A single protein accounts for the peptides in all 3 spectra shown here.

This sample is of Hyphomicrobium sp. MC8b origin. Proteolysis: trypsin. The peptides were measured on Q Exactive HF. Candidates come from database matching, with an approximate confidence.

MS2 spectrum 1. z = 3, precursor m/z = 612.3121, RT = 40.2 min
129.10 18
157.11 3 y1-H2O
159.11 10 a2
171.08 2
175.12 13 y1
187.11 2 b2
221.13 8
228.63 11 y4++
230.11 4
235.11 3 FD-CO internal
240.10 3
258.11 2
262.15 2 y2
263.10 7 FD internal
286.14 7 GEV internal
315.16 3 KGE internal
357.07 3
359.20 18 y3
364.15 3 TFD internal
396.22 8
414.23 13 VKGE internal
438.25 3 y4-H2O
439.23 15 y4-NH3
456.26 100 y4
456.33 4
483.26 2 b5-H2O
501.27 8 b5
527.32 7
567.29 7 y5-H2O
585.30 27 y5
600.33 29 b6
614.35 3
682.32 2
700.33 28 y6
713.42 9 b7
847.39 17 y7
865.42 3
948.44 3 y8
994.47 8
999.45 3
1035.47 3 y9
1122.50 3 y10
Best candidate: SVKGEVISSTFDEPPSR
Match probability: 0.99

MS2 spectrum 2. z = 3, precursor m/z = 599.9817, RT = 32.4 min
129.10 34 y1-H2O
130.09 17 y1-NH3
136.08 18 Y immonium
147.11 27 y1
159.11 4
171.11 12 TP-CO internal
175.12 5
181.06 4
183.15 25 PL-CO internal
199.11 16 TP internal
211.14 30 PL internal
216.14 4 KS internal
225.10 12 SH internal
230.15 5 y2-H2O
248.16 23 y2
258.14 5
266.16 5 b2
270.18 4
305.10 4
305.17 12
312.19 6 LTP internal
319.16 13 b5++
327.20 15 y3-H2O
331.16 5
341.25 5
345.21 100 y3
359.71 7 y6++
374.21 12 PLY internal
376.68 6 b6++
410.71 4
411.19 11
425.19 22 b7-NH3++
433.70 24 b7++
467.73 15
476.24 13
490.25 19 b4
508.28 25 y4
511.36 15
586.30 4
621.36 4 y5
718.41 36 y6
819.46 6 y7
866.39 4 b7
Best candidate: HKSHFDNLTPLYPTK
Match probability: 0.99

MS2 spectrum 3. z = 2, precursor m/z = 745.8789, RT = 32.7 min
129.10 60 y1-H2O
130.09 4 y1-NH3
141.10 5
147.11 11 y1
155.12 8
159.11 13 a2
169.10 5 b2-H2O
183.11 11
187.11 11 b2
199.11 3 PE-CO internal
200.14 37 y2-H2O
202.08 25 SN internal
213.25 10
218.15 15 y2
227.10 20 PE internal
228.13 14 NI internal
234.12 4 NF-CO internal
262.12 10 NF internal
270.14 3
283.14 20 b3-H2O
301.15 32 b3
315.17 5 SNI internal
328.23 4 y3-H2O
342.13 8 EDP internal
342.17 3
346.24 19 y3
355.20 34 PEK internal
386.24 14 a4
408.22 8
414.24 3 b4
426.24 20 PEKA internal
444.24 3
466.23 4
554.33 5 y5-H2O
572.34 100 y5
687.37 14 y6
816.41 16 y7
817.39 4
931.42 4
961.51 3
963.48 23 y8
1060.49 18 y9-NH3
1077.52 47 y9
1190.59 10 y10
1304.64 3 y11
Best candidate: VSNINFEDPEKAK
Match probability: 0.99

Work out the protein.
Transcription termination factor Rho (rho, N0BBI6, Hyphomicrobium denitrificans).

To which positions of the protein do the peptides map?
VSNINFEDPEKAK (116-128), HKSHFDNLTPLYPTK (129-143), SVKGEVISSTFDEPPSR (222-238).

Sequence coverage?
That is 45 of 418 residues, so 11%.